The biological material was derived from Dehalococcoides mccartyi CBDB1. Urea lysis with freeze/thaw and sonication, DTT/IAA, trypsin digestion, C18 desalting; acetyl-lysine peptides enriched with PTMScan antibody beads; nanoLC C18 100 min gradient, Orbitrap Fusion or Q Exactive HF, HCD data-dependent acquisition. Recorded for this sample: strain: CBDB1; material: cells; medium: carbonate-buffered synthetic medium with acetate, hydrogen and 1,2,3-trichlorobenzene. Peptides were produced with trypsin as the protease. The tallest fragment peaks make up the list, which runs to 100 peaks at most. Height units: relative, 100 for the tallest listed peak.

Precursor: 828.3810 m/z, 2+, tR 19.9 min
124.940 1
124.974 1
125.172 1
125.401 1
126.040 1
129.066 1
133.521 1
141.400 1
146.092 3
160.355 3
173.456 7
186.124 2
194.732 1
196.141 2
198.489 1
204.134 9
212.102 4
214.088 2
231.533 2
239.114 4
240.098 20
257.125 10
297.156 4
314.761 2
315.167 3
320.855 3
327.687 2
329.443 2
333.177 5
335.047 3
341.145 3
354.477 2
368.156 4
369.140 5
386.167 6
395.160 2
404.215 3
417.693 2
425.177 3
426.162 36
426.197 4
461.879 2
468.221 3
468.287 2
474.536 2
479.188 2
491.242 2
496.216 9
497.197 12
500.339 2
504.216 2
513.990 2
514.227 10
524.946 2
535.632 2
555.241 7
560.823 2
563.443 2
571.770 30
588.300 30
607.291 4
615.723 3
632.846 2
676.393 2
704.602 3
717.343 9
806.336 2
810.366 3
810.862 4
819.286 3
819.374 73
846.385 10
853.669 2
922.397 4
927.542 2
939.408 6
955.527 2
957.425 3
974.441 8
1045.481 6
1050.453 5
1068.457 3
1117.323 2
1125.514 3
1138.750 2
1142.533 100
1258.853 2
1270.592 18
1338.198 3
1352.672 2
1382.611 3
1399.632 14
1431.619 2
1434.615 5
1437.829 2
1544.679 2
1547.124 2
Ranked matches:
#1 QQEGAPAQEEPSAEGK: very high
Elemental formula: C67H106N20O29
Calculated monoisotopic mass: 1654.7435 Da
Error: +2.4 ppm
Explained intensity: 78%
Backbone bonds with an ion: 13 of 15
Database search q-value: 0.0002
Protein match: Chaperone protein DnaK (dnaK, Q3ZYV1)
Protein positions: 606-621
Protein's organism: Dehalococcoides mccartyi
Order not fixed by the main ion series: G15-K16
Labelled peaks: internal-GA = 129.066 | y2-H2O = 186.124 | y2 = 204.134 | b2-H2O = 239.114 | b2-NH3 = 240.098 | b2 = 257.125 | internal-PAQ = 297.156 | y3-H2O = 315.167 | y3 = 333.177 | b3-H2O = 368.156 | b3-NH3 = 369.140 | b3 = 386.167 | y4 = 404.215 | b4-H2O = 425.177 | b4-NH3 = 426.162 | internal-PAQE = 426.197 | y5 = 491.242 | b5-H2O = 496.216 | b5-NH3 = 497.197 | b5 = 514.227 | internal-PAQEE = 555.241 | y11++ = 571.770 | y6 = 588.300 | y12++ = 607.291 | y7 = 717.343 | precursor-H2O++ = 819.374 | y8 = 846.385 | b9-NH3 = 922.397 | b9 = 939.408 | y9-NH3 = 957.425 | y9 = 974.441 | y10 = 1045.481 | b10-H2O = 1050.453 | b10 = 1068.457 | y11-NH3 = 1125.514 | y11 = 1142.533 | y13 = 1270.592 | y14-NH3 = 1382.611 | y14 = 1399.632 | b14-H2O = 1434.615